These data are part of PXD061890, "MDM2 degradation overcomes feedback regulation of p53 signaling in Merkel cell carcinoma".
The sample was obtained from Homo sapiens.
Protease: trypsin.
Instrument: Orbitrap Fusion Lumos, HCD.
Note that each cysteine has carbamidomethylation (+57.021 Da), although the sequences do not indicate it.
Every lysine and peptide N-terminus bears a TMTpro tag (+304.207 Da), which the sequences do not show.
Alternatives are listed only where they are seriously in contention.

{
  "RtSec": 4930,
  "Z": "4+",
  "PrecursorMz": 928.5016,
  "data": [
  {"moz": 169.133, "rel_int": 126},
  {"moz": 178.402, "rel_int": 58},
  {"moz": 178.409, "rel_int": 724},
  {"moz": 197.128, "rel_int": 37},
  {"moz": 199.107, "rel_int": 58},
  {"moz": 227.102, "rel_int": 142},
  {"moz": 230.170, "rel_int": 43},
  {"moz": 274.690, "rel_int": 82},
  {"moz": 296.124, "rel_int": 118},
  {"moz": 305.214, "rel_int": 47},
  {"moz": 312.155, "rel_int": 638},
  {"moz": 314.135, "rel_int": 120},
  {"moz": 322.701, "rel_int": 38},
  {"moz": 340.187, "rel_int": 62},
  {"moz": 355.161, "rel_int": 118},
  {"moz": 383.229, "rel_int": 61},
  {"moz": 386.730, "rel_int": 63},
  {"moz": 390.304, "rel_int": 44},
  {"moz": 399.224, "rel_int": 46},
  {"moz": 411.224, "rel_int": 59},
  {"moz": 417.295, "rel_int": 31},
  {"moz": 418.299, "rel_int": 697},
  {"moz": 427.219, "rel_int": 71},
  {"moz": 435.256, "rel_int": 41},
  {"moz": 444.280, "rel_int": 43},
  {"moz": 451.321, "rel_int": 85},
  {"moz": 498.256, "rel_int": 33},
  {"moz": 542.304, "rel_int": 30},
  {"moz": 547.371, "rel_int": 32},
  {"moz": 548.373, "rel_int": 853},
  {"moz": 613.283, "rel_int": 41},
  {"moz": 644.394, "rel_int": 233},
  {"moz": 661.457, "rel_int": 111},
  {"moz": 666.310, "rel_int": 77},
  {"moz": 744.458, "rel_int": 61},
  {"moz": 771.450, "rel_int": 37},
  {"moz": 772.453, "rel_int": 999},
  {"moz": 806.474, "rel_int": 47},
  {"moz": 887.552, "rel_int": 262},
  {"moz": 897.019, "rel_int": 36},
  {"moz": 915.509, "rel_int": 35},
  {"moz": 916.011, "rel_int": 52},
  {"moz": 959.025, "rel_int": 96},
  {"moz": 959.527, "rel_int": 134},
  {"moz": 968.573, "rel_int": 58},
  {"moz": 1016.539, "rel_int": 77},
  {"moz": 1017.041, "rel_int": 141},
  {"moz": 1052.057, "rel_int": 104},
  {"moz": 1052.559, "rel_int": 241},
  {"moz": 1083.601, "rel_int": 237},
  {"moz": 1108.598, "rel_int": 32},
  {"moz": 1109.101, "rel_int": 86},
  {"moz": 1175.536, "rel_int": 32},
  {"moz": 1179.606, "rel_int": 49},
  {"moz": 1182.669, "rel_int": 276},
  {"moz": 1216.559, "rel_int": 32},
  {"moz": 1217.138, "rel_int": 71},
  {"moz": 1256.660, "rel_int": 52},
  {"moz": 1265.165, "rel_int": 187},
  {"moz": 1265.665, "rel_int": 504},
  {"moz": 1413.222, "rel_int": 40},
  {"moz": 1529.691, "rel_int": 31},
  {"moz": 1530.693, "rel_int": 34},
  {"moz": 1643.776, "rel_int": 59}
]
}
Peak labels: {"772.453": "b4", "548.373": "y2", "418.299": "b1", "312.155": "internal PVD", "1265.665": "y20++ isotope", "1182.669": "b8", "887.552": "y5", "1052.559": "y16++ isotope", "1083.601": "b7", "644.394": "b3", "1265.165": "y20++", "227.102": "internal PE", "1017.041": "y15++ isotope", "959.527": "y14++ isotope", "169.133": "internal PV-CO", "314.135": "internal PSE", "296.124": "internal PSE-H2O", "355.161": "internal PEQ", "661.457": "y3", "1052.057": "y16++", "959.025": "y14++", "451.321": "y1", "274.690": "y2++", "1016.539": "y15++", "666.310": "internal PEQPVD", "427.219": "internal PSEI", "340.187": "internal ELP", "744.458": "a4", "411.224": "internal PVDV", "199.107": "internal PE-CO", "968.573": "b6", "916.011": "y13++ isotope", "1256.660": "y20-NH3++", "305.214": "intact tag", "806.474": "y11++", "390.304": "a1", "444.280": "y5++", "613.283": "internal PSEIAD", "1413.222": "y23-NH3++", "197.128": "internal PV", "915.509": "y13++", "498.256": "internal PSEIA", "1108.598": "y17++"}
Top candidate: LPEQPVDVPSEIADSSMTRPQELPELPK (high, 99%)
Error: +1.1 ppm
Explained intensity: 82%
Bond coverage: 16 of 27
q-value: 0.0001
Source protein: Protein SON (SON, P18583)
Protein positions: 339-366
Species: Homo sapiens
Observed mass: 3709.977 Da
Residues whose order the peaks leave open: P2-E3, P5-V6, P9-E11, S16-M17, T18-L23, P24-E25